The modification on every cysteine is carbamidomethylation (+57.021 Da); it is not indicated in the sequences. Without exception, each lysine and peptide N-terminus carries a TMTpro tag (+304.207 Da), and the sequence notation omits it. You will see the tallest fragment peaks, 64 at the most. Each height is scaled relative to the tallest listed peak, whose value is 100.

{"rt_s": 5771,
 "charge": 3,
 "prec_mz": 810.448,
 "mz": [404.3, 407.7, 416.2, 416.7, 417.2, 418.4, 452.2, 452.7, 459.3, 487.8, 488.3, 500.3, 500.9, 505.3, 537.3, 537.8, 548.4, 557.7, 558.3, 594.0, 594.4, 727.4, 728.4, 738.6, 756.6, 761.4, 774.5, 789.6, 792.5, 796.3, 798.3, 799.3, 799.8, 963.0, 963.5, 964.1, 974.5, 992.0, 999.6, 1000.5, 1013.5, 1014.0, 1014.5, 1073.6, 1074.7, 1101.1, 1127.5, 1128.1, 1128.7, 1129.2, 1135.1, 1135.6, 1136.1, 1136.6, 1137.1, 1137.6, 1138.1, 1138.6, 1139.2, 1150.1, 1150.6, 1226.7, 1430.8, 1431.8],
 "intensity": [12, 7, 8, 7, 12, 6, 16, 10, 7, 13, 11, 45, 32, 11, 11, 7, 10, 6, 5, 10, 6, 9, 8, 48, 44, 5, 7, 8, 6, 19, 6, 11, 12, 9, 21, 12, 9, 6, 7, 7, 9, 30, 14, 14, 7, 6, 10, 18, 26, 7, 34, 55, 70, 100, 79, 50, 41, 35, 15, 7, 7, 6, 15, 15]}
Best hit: VTPTEAAVIEDALAGVEAGRR (0.90)
Modified residues: only the fixed ones | Matched intensity: 24% | Backbone bonds with an ion: 10 of 20 | Measured neutral mass: 2428.322 Da | Order taken from the database: P3-E5, A12-E17, A18-R20
Assigned peaks: 404.3 [b1] | 459.3 [y4] | 487.8 [b7 2+] | 500.3 [y10 2+] | 505.3 [b2] | 537.3 [b8 2+] | 557.7 [y11 2+] | 594.0 [b9 2+] | 727.4 [y7-NH3] | 798.3 [y8-NH3] | 799.8 [y16 2+] | 963.5 [y19 2+] | 974.5 [b7] | 999.6 [y10] | 1014.0 [y20 2+] | 1073.6 [b8] | 1074.7 [b8 isotope] | 1128.1 [b20 2+] | 1226.7 [y12-NH3] | 1430.8 [b11] | 1431.8 [b11 isotope]

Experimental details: Sampled organism(s): Streptomyces formicae. Recorded for this sample: material: whole-cell biomass; medium: SFM agar; time: 5 days growth. The proteins were cleaved with trypsin. How were the spectra acquired? On Orbitrap Eclipse, using CID. Fragment m/z values are accurate only to about 0.5.